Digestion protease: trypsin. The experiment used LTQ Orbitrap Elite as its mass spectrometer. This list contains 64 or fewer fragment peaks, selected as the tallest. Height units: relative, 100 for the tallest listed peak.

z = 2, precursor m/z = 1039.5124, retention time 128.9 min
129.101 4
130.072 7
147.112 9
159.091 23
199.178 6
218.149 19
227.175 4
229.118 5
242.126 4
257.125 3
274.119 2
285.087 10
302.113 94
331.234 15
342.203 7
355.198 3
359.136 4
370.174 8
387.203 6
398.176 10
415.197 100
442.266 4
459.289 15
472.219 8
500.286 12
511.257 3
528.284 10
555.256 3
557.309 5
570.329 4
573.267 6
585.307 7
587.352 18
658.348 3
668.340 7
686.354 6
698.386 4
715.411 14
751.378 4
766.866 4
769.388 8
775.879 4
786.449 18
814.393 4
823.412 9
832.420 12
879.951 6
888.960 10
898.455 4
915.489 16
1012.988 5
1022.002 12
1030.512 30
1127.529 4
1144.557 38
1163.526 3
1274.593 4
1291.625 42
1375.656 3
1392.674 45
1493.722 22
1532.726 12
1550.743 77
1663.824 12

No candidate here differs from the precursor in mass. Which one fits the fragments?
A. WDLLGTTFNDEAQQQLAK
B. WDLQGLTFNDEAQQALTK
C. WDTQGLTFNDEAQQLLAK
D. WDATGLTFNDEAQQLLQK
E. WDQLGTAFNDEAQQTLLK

A, sequence WDLLGTTFNDEAQQQLAK. Ion types: b and y; matched: 24 for A, 6 for B, 5 for C, 3 for D and 3 for E.

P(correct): 0.99
Annotated peaks:
| m/z | ion |
|---|---|
| 129.101 | y1-H2O |
| 147.112 | y1 |
| 159.091 | Imm-W |
| 199.178 | internal-LL-CO |
| 218.149 | y2 |
| 227.175 | internal-LL |
| 229.118 | internal-DL |
| 257.125 | internal-QQ |
| 274.119 | a2 |
| 302.113 | b2 |
| 331.234 | y3 |
| 342.203 | internal-DLL |
| 387.203 | a3 |
| 415.197 | b3 |
| 442.266 | y4-NH3 |
| 459.289 | y4 |
| 500.286 | a4 |
| 528.284 | b4 |
| 557.309 | a5 |
| 570.329 | y5-NH3 |
| 585.307 | b5 |
| 587.352 | y5 |
| 668.340 | b6-H2O |
| 686.354 | b6 |
| 698.386 | y6-NH3 |
| 715.411 | y6 |
| 766.866 | y14-H2O^2 |
| 769.388 | b7-H2O |
| 775.879 | y14^2 |
| 786.449 | y7 |
| 823.412 | y15-H2O^2 |
| 832.420 | y15^2 |
| 879.951 | y16-H2O^2 |
| 888.960 | y16^2 |
| 898.455 | y8-NH3 |
| 915.489 | y8 |
| 1030.512 | y9 |
| 1127.529 | y10-NH3 |
| 1144.557 | y10 |
| 1163.526 | b10 |
| 1291.625 | y11 |
| 1375.656 | y12-NH3 |
| 1392.674 | y12 |
| 1493.722 | y13 |
| 1532.726 | y14-H2O |
| 1550.743 | y14 |
| 1663.824 | y15 |